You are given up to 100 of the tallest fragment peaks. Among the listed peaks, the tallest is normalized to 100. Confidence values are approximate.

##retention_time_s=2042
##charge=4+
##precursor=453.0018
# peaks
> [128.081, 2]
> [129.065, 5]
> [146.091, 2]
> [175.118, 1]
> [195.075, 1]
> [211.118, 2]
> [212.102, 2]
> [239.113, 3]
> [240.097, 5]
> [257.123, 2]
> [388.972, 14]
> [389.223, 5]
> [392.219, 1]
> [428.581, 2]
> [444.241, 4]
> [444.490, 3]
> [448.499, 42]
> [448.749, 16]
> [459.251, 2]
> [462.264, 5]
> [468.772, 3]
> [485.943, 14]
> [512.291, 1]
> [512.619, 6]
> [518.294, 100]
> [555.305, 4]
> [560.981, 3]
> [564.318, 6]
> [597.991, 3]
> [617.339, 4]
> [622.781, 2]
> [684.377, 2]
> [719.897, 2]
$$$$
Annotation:
175.118 → y1
617.339 → y5
459.251 → y8++
564.318 → y10++
428.581 → y11+++
462.264 → y12+++
485.943 → y13+++
518.294 → y14+++
388.972 → y14++++
560.981 → y15+++
257.123 → b2
684.377 → y12-NH3++
719.897 → y13-NH3++
239.113 → b2-H2O
240.097 → b2-NH3
448.499 → prec-H2O++++
448.749 → prec-NH3++++
389.223 → y14++++ 13C
Proposed sequence: QQPATRPLSGRPTFPR, 99%
Formula: C79H129N27O22
Error: -1.4 ppm
Intensity explained: 85%
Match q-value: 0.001
Precursor neutral mass: 1807.978 Da
Stretches of unproven order: P7-L8, S9-R11, P12-P15

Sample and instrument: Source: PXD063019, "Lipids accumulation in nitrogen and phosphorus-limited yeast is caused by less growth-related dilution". The study covers Yarrowia lipolytica and Rhodotorula toruloides. The sample: strain: IFO0880; material: cells; method: label-free data-dependent acquisition, Orbitrap Fusion Lumos. Digestion enzyme: trypsin. Peptide fragmentation: HCD.